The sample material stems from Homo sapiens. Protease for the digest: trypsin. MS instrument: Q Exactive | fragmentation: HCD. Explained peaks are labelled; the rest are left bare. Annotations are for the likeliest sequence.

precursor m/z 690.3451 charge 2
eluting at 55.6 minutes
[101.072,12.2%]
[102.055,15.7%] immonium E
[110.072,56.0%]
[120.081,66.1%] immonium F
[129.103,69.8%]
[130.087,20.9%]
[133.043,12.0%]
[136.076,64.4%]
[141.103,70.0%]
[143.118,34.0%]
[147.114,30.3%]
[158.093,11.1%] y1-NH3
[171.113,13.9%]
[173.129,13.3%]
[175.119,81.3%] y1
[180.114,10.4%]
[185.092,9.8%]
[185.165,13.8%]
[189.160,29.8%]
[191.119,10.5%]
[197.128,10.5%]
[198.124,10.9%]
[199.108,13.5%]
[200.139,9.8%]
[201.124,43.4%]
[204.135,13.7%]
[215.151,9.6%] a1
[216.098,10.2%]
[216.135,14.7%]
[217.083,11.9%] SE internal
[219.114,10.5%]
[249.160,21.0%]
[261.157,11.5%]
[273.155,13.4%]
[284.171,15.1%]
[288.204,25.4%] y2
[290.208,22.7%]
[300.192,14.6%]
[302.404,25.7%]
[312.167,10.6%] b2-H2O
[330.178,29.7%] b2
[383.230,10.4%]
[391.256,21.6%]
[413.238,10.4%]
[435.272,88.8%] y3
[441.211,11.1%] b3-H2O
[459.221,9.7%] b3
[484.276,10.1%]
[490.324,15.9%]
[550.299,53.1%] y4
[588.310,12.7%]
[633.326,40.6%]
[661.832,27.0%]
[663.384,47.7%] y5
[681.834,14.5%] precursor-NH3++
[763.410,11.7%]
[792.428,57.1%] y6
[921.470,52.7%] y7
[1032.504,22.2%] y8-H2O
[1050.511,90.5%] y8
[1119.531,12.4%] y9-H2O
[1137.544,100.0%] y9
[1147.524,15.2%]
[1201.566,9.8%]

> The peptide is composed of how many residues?
10 residues in total.

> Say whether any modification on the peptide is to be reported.
Yes, it has a diglycine remnant of ubiquitin on K1.

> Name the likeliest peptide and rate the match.
K[+114.0429]SEEEIDFLR, 99%

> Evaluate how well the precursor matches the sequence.
The calculated m/z comes out at 690.3437, for an error of +2.0 ppm.